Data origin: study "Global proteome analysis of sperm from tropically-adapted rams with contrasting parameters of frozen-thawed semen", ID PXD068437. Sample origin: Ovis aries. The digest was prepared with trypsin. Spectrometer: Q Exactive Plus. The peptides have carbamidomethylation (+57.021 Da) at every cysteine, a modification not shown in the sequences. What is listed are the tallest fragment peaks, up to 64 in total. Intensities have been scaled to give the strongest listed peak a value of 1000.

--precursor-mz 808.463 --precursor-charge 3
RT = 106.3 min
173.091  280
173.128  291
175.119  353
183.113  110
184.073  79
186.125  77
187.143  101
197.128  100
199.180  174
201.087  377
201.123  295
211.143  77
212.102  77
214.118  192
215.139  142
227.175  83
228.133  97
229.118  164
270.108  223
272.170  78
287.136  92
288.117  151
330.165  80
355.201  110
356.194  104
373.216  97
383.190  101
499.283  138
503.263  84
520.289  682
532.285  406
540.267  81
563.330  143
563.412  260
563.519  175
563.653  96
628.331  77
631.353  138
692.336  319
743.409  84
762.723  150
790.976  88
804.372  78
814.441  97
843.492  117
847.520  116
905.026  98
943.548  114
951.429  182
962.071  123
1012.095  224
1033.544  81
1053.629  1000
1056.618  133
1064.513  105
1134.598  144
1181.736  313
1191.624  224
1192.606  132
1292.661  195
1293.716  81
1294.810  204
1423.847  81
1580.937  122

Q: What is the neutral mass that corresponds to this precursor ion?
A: 2422.367 Da = 3 × (m/z − 1.00728).

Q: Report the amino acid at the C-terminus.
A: R, that is, arginine.

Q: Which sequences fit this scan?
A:
  AESITLDLGTQIKPLLLEELAR	firm, 99%

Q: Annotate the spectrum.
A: 1053.63: y9, 201.09: b2, 175.12: y1, 173.09: a2, 1012.10: y18^2, 270.11: b3-H2O, 1294.81: y11, 288.12: b3, 1580.94: y14, 843.49: y7, 847.52: y15^2, 383.19: b4-H2O, 905.03: y16^2, 287.14: int(GTQ), 790.98: y14^2, 330.17: int(ESI)

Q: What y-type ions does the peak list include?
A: y1, y7, y9, y11, y14, y15, y16 and y18.

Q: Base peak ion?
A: m/z 1053.629 represents y9, namely the last 9 residues (PLLLEELAR), charge 1+.

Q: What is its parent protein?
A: Uncharacterized protein (LOC101122983, A0AC11ED36), residues 561 to 582 (other genes whose proteins hold it: 2).

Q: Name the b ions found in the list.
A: b2 and b3.